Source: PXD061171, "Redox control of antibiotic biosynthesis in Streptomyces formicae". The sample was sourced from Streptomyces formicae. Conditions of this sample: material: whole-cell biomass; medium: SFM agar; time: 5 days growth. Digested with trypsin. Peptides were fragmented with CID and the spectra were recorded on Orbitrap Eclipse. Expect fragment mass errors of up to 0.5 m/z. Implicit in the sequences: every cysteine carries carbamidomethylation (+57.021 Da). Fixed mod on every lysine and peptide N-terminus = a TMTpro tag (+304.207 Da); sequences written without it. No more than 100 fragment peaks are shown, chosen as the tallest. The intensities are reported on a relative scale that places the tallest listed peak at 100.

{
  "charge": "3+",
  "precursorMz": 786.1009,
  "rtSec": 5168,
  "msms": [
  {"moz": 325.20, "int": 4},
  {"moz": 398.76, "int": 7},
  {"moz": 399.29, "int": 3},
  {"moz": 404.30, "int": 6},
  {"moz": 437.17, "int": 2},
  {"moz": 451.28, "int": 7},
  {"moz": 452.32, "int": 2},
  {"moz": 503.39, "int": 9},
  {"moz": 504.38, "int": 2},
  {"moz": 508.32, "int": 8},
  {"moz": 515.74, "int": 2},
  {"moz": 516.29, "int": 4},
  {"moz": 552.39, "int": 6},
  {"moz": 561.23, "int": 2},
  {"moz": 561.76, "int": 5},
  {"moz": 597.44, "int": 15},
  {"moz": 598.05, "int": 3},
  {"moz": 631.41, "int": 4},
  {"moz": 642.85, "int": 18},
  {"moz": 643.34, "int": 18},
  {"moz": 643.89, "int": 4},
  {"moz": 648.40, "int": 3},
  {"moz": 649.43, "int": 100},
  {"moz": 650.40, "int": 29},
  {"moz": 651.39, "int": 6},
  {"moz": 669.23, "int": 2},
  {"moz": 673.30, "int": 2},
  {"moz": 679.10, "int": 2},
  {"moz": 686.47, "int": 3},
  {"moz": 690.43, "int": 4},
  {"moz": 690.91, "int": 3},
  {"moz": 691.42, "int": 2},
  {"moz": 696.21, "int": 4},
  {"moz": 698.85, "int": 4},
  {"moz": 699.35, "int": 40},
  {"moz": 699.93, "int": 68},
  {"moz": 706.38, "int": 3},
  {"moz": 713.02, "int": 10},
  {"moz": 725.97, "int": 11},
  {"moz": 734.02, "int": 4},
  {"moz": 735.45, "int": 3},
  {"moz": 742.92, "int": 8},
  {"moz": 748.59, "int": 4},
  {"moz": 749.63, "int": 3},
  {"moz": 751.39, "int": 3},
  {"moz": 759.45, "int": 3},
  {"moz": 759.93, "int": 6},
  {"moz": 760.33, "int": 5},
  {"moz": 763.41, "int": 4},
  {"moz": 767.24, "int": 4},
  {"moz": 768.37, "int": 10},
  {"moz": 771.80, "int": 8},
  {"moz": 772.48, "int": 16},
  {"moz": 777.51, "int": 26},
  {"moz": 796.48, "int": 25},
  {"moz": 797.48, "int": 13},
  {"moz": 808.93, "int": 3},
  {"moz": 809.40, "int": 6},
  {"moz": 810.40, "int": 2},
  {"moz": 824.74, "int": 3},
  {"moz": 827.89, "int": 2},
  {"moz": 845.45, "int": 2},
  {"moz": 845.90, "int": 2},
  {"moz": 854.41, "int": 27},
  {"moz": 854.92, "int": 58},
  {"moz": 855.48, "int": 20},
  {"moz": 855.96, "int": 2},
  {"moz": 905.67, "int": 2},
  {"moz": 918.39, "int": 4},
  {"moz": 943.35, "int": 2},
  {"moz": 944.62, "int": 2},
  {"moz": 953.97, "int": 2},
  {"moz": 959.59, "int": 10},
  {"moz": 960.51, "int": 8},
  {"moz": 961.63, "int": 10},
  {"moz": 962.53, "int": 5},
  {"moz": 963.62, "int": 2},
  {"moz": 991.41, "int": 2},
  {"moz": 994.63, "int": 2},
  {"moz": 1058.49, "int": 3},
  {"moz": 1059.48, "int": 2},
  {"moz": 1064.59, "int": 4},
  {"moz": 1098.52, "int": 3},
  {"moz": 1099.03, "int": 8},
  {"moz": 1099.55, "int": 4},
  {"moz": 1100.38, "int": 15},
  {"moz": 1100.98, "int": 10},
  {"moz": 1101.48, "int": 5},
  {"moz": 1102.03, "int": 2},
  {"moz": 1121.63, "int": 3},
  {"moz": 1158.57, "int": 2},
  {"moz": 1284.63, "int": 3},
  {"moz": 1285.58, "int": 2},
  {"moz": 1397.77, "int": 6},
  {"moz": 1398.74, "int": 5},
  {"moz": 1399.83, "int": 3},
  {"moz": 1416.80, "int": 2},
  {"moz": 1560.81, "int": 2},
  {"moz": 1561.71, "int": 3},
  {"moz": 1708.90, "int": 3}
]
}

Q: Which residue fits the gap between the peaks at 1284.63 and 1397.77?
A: Measured gap 113.14 versus residue mass 113.08: a match to leucine or isoleucine (L/I).

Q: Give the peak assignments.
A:
325.20: y(3) 2+
398.76: y(4) 2+
404.30: b(1)
451.28: y(1)
452.32: y(1) 13C
503.39: b(2)
504.38: b(2) 13C
552.39: y(2)
631.41: y(3)-H2O
642.85: b(10) 2+
649.43: y(3)
650.40: y(3) 13C
699.35: b(11) 2+
777.51: a(6)
796.48: y(4)
797.48: y(4) 13C
854.92: b(13) 2+
959.59: y(5)
961.63: b(8)
962.53: b(8) 13C
1121.63: b(9)
1284.63: b(10)
1285.58: b(10) 13C
1397.77: b(11)
1398.74: b(11) 13C
1560.81: b(12)

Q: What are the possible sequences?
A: VVSGTGGVCYLYFPTK
Est. probability: 99%

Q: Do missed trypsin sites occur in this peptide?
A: None were missed.

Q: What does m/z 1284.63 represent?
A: m/z 1284.63 is due to b(10), that is, the first 10 residues (VVSGTGGVCY), charge 1+.

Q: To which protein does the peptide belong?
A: Peptidase C39-like domain-containing protein (KY5_1182c, A0A291Q361), residues 419 to 434.